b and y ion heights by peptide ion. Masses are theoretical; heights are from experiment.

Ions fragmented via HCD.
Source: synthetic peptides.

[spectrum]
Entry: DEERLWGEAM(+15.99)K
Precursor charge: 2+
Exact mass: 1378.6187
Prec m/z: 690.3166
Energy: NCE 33
No. | m/z (Th) | int | Annotation
1 | 147.113 | 66 | y1
2 | 245.077 | 16 | b2
3 | 294.148 | 44 | y2
4 | 365.185 | 38 | y3
5 | 374.119 | 3 | b3
6 | 415.196 | 3 | b6^2+
7 | 443.706 | 3 | b7^2+
8 | 494.228 | 12 | y4
9 | 503.761 | 9 | y8^2+
10 | 508.228 | 19 | b8^2+
11 | 530.221 | 25 | b4
12 | 543.746 | 12 | b9^2+
13 | 551.249 | 22 | y5
14 | 568.282 | 34 | y9^2+
15 | 632.803 | 28 | y10^2+
16 | 643.305 | 25 | b5
17 | 737.329 | 12 | y6
18 | 829.384 | 44 | b6
19 | 850.413 | 6 | y7
20 | 886.405 | 22 | b7
21 | 1015.448 | 100 | b8
22 | 1086.485 | 75 | b9
23 | 1233.521 | 16 | b10

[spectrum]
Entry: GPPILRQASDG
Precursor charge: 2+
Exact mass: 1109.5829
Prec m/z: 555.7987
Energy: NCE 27
No. | m/z (Th) | int | Annotation
1 | 155.081 | 38 | b2
2 | 191.066 | 6 | y2
3 | 252.134 | 10 | b3
4 | 278.098 | 6 | y3
5 | 349.135 | 1 | y4
6 | 365.218 | 5 | b4
7 | 417.253 | 2 | b8^2+
8 | 460.769 | 4 | b9^2+
9 | 477.194 | 1 | y5
10 | 478.302 | 5 | b5
11 | 478.762 | 8 | y9^2+
12 | 518.283 | 6 | b10^2+
13 | 527.288 | 9 | y10^2+
14 | 633.295 | 14 | y6
15 | 634.404 | 3 | b6
16 | 746.379 | 18 | y7
17 | 762.462 | 3 | b7
18 | 833.499 | 10 | b8
19 | 859.463 | 13 | y8
20 | 920.531 | 4 | b9
21 | 956.516 | 100 | y9

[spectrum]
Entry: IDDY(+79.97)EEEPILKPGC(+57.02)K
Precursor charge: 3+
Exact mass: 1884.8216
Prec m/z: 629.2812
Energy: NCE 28
No. | m/z (Th) | int | Annotation
1 | 147.113 | 38 | y1
2 | 229.118 | 27 | b2
3 | 456.770 | 73 | y8^2+
4 | 461.218 | 100 | y4
5 | 589.313 | 33 | y5
6 | 650.334 | 10 | y11^2+
7 | 702.397 | 48 | y6
8 | 716.217 | 8 | b5
9 | 771.849 | 10 | y12^2+
10 | 815.481 | 8 | y7
11 | 829.363 | 46 | y13^2+
12 | 845.260 | 6 | b6
13 | 886.876 | 93 | y14^2+
14 | 912.534 | 76 | y8
15 | 974.303 | 11 | b7
16 | 1041.576 | 7 | y9
17 | 1184.439 | 8 | b9